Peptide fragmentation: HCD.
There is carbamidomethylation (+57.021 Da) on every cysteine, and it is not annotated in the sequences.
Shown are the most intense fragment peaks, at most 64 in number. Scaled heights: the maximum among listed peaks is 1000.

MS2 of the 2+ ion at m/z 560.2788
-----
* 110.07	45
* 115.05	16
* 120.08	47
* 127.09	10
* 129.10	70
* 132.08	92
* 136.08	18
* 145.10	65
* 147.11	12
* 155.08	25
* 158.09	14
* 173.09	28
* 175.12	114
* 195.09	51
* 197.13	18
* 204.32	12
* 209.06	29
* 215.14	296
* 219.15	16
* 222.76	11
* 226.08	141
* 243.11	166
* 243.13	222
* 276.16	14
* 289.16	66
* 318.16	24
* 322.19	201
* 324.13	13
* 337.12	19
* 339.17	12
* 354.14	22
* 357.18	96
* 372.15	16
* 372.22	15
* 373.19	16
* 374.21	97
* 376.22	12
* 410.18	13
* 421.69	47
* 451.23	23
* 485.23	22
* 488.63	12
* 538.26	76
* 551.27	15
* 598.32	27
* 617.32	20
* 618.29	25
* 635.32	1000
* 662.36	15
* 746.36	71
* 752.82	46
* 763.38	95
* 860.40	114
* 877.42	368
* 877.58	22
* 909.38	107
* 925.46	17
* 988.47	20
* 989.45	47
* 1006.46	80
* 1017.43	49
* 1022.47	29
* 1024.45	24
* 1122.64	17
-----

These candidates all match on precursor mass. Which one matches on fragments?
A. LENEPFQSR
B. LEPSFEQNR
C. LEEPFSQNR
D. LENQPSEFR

D

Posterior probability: 0.99
Ions assigned: F immonium (120.08); y1-NH3 (158.09); y1 (175.12); a2 (215.14); internal NQ (243.11); b2 (243.13); y5^2 (318.16); y2 (322.19); b3-H2O (339.17); internal ENQ-H2O (354.14); b3 (357.18); internal ENQ (372.15); y6-H2O^2 (373.19); y3 (451.23); b4 (485.23); y4 (538.26); precursor-H2O^2 (551.27); y5-NH3 (618.29); y5 (635.32); y6 (763.38); y7-NH3 (860.40); y7 (877.42); y8 (1006.46)